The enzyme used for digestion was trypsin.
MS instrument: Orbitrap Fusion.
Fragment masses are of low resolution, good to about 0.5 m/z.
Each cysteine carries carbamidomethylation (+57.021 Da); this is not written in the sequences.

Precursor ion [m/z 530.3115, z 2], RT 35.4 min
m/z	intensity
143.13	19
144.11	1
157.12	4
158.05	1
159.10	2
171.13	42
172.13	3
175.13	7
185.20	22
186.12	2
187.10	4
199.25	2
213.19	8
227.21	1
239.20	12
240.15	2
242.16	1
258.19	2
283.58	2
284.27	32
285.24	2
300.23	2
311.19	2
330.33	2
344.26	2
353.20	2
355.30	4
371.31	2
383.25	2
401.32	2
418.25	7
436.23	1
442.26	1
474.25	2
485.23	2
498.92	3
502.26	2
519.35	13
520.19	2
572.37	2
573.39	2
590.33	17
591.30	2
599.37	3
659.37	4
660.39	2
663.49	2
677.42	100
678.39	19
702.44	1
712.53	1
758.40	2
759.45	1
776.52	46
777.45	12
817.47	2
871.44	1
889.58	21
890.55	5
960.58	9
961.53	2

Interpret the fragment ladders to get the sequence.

The precursor is at m/z 530.3115, its charge is 2+, and its neutral mass is 1058.608 Da.

We read the y series from the C-terminus, starting from water plus a proton (19.018):
y1 175.13: +156.11 = R
y 418.25: +243.12 = a gap, perhaps D + K/Q, or E + N, or G + W, or R + S
y 519.35: +101.10 = T
y 590.33: +70.98 = A
y 677.42: +87.09 = S
y 776.52: +99.10 = V
y 889.58: +113.06 = L/I
y 960.58: +71.00 = A
Mass difference, last y ion to MH+: 99.04 = V

b series, read from the N-terminus, starting from a proton (1.007):
b2 171.13: +170.12 = a gap, perhaps A + V, or G + L/I
b3 284.27: +113.14 = L/I

What the steps support is VALVSAT(243.12 Da)R; they leave the rest open. Each L may be isoleucine.

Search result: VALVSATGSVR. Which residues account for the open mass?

GSV accounts for the 243.12 gap (calc. 243.122).
Total: 1058.608 Da calculated, 1058.608 Da from the precursor.

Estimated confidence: secure
What each peak is: y1 175.13, y4 418.25, y5 519.35, y6 590.33, y7 677.42, y8 776.52, y9 889.58, y10 960.58, b2 171.13, b3 284.27, y1-H2O 157.12, y7-H2O 659.37, a2 143.13, a4 355.30, y5 13C 520.19, y6 13C 591.30, y7 13C 678.39, y8 13C 777.45, y9 13C 890.55, y10 13C 961.53